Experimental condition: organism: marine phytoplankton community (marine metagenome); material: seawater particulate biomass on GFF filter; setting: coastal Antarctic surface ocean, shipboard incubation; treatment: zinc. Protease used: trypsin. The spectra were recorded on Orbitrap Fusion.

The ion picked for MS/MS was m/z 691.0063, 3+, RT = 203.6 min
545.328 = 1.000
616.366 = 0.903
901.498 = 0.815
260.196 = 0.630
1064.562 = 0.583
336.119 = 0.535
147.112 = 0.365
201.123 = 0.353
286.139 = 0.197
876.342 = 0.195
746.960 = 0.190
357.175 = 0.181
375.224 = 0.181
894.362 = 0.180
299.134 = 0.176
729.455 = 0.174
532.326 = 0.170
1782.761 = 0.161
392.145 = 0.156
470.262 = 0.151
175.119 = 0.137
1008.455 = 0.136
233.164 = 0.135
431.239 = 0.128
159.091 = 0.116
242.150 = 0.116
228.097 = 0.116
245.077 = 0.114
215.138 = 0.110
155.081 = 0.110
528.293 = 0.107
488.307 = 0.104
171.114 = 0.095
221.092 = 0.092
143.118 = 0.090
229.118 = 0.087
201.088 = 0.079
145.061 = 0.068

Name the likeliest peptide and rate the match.
SGTAWDEFIYGDLAGLDLK
Probability: 0.99

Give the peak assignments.
int GL-CO 143.118
b_2 145.061
y_1 147.112
Imm-W 159.091
int GL 171.114
int DL-CO 201.123
int YG 221.092
b_3-H2O 228.097
int DL 229.118
int LAG 242.150
int DE 245.077
y_2 260.196
int GDL 286.139
b_4-H2O 299.134
int YGD 336.119
int GDLA 357.175
y_3 375.224
int DEF 392.145
y_4 488.307
y_5 545.328
y_6 616.366
y_7 729.455
b_8 894.362
y_9 901.498
y_10 1064.562